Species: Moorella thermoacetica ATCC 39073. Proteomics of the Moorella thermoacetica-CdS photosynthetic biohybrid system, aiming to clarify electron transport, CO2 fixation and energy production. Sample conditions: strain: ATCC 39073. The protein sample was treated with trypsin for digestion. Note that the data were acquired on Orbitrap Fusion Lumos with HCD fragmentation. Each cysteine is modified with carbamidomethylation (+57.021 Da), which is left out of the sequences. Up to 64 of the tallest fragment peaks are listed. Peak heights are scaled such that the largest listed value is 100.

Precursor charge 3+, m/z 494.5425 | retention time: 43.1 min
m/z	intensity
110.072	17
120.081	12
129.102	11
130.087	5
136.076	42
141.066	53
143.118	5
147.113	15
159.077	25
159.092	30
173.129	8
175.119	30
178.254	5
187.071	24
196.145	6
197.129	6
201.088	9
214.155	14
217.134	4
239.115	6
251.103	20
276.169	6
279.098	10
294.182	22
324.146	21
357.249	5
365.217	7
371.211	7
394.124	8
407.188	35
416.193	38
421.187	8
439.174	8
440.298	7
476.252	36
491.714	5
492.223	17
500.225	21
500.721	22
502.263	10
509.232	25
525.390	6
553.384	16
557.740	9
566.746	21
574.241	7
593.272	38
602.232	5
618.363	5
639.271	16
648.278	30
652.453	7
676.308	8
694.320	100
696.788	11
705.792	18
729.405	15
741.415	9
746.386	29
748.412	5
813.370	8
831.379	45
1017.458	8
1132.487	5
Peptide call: ADYDWHTTAMDR, 99%
Molecular formula: C63H88N18O22S | Precursor error: +1.0 ppm | Share of listed intensity explained: 67% | Bonds covered: 10 of 11
Identified fragments:
ion	m/z
H immonium	110.072
Y immonium	136.076
a(2)	159.077
W immonium	159.092
y(1)	175.119
b(2)	187.071
int HT	239.115
int DY-28	251.103
int DY	279.098
int WH	324.146
int DYD	394.124
y(7)-18^2	407.188
y(7)^2	416.193
y(3)	421.187
int DWH	439.174
y(4)	492.223
y(8)-18^2	500.225
y(8)-17^2	500.721
y(8)^2	509.232
y(9)-18^2	557.740
y(9)^2	566.746
y(5)	593.272
int YDWH	602.232
y(10)-18^2	639.271
y(10)^2	648.278
y(6)-18	676.308
y(6)	694.320
y(11)-18^2	696.788
y(11)^2	705.792
y(7)-18	813.370
y(7)	831.379
y(8)	1017.458
y(9)	1132.487
Likely interfering peptide: RIVAIVSPESAPIK/3 at m/z 493.97, with y(1) 147.113, y(3) 357.249, b(4) 440.298, b(5) 553.384, b(6) 652.453, y(7) 741.415